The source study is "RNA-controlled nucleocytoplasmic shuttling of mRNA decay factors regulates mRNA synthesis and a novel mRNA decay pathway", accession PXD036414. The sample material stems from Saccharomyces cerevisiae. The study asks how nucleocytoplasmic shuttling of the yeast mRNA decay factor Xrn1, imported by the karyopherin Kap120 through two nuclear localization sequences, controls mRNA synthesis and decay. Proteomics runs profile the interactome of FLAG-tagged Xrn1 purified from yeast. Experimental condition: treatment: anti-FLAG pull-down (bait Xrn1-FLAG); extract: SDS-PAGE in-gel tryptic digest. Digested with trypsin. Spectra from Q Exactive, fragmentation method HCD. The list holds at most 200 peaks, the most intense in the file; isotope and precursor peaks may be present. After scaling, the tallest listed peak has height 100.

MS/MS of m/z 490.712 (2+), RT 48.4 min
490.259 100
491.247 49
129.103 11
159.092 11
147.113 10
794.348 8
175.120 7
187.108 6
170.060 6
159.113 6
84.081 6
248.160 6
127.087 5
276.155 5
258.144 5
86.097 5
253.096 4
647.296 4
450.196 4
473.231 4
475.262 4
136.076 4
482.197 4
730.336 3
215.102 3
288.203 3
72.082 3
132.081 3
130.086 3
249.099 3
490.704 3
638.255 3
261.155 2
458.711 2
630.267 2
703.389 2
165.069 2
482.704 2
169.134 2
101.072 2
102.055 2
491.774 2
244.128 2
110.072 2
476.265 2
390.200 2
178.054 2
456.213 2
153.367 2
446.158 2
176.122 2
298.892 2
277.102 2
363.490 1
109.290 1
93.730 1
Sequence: WM[+15.9949]QENEK (99%)
PTMs: oxidation on M2
Formula: C41H61N11O15S
Share of listed intensity explained: 23%
Backbone bonds with an ion: 5 of 6
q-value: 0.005
Species: Saccharomyces cerevisiae
What each peak is:
84.08  K-NH3 immonium
101.07  Q immonium
102.06  E immonium
129.10  y1-H2O
130.09  y1-NH3
147.11  y1
159.09  W immonium
258.14  y2-H2O
276.16  y2
390.20  y3
458.71  parent-CH4SO++
482.20  parent-NH3++
630.27  y5-NH3
647.30  y5
730.34  y6-CH4SO
794.35  y6